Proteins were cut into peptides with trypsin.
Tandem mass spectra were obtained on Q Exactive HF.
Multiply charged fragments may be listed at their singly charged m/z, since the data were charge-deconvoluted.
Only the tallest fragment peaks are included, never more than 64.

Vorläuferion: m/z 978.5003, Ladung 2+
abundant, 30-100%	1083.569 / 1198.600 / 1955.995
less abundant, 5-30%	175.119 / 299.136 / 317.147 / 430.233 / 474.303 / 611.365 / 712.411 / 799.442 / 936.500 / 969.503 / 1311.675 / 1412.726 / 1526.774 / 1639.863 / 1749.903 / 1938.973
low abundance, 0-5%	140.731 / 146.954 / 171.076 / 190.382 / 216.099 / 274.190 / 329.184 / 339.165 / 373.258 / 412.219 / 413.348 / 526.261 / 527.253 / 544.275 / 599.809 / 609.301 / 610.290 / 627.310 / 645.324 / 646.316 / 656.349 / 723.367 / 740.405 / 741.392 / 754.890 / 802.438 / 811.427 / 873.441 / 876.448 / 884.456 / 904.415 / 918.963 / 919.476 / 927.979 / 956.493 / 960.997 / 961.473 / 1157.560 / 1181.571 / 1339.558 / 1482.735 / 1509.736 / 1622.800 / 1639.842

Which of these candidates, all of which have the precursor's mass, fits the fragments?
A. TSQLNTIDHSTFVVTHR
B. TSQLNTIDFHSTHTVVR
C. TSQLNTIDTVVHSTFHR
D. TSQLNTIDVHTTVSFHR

B - TSQLNTIDFHSTHTVVR. b and y ion matches: 17 for A, 24 for B, 16 for C and 16 for D.

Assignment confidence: 99%
Fragment ions: 175.119 (y1 +R) | 274.190 (y2 +V) | 373.258 (y3 +V) | 474.303 (y4 +T) | 611.365 (y5 +H) | 712.411 (y6 +T) | 799.442 (y7 +S) | 936.500 (y8 +H) | 1083.569 (y9 +F) | 1198.600 (y10 +D) | 599.809 (y10 2+) | 1311.675 (y11 +I) | 656.349 (y11 2+) | 1412.726 (y12 +T) | 1526.774 (y13 +N) | 1639.863 (y14 +L) | 884.456 (y15 2+ +Q) | 927.979 (y16 2+ +S) | 317.147 (b3 +TSQ) | 430.233 (b4 +L) | 544.275 (b5 +N) | 645.324 (b6 +T) | 873.441 (b8 +ID) | 1157.560 (b10 +FH) | 919.476 (y8-NH3) | 1181.571 (y10-NH3) | 1509.736 (y13-NH3) | 754.890 (y13-H2O 2+) | 811.427 (y14-H2O 2+) | 1749.903 (y15-H2O) | 918.963 (y16-H2O 2+) | 171.076 (b2-H2O) | 299.136 (b3-H2O) | 412.219 (b4-H2O) | 526.261 (b5-H2O) | 527.253 (b5-NH3) | 627.310 (b6-H2O) | 740.405 (b7-H2O) | 741.392 (b7-NH3) | 969.503 (p-H2O 2+) | 1955.995 (p) | 216.099 (SQ internal) | 329.184 (SQL internal)